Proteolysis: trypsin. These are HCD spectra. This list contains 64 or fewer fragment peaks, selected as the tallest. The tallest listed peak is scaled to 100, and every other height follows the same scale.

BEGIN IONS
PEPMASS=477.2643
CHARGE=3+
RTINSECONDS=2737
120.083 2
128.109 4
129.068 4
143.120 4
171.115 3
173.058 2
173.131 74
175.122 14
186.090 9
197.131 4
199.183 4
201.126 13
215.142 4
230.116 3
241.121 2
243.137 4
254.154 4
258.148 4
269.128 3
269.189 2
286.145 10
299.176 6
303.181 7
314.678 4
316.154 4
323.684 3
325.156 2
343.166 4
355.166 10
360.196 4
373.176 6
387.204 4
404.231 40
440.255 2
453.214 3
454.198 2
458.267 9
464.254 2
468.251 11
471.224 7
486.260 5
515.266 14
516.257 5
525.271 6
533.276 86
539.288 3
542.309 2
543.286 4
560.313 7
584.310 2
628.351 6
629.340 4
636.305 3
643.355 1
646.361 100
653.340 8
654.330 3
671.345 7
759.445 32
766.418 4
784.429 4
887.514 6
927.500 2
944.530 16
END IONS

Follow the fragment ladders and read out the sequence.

Precursor m/z 477.2643 at 3+ works out to 1428.771 Da neutral mass.

y ladder as read from the C-terminus, with water plus a proton (19.018) as the base:
y1 175.122: +156.104 = R
y2 303.181: +128.059 = Q
y3 404.231: +101.050 = T
y4 533.276: +129.045 = E
y5 646.361: +113.085 = L/I
y6 759.445: +113.084 = L/I
y7 887.514: +128.069 = Q
y8 944.530: +57.016 = G
Subtracting the last y ion from MH+: 485.25 = a gap (residues unknown)

b series, read from the N-terminus, starting from a proton (1.007):
b2 201.126: +200.119 = a gap that may be L/I + S, or T + V (this step gives no order)
b3 316.154: +115.028 = a mass that would fit D
b4 373.176: +57.022 = G
b5 486.260: +113.084 = L/I
b6 543.286: +57.026 = G
b7 671.345: +128.059 = Q
b8 784.429: +113.084 = L/I

Sequence with mass gaps: [gap 200.119][gap 115.028]GLGQLLETQR. L is written for L/I.

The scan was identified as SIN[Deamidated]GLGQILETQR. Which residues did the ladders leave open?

200.119: SI, 200.116 by calculation
115.028: N[Deamidated], 115.027 by calculation
Its calculated mass is 1428.757 Da, and the precursor gives 1428.771.

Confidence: 99%
Interpreted peaks: y(1) at 175.122, y(2) at 303.181, y(3) at 404.231, y(4) at 533.276, y(5) at 646.361, y(5)^2 at 323.684, y(6) at 759.445, y(7) at 887.514, y(8) at 944.530, b(2) at 201.126, b(3) at 316.154, b(4) at 373.176, b(5) at 486.260, b(6) at 543.286, b(7) at 671.345, b(8) at 784.429, y(3)-NH3 at 387.204, y(4)-H2O at 515.266, y(5)-H2O at 628.351, y(5)-NH3 at 629.340, y(5)-H2O^2 at 314.678, y(8)-NH3 at 927.500, y(8)-NH3^2 at 464.254, b(4)-H2O at 355.166, b(5)-H2O at 468.251, b(6)-H2O at 525.271, b(7)-H2O at 653.340, b(8)-H2O at 766.418, a(2) at 173.131, a(5) at 458.267, a(7) at 643.355, internal-GL-CO at 143.120, internal-GL at 171.115, internal-N[Deamidated]G at 173.058, internal-GQ at 186.090, internal-LE-CO at 215.142, internal-TQ at 230.116, internal-LE at 243.137, internal-IN[Deamidated]G at 286.145, internal-LGQ at 299.176, internal-N[Deamidated]GLG at 343.166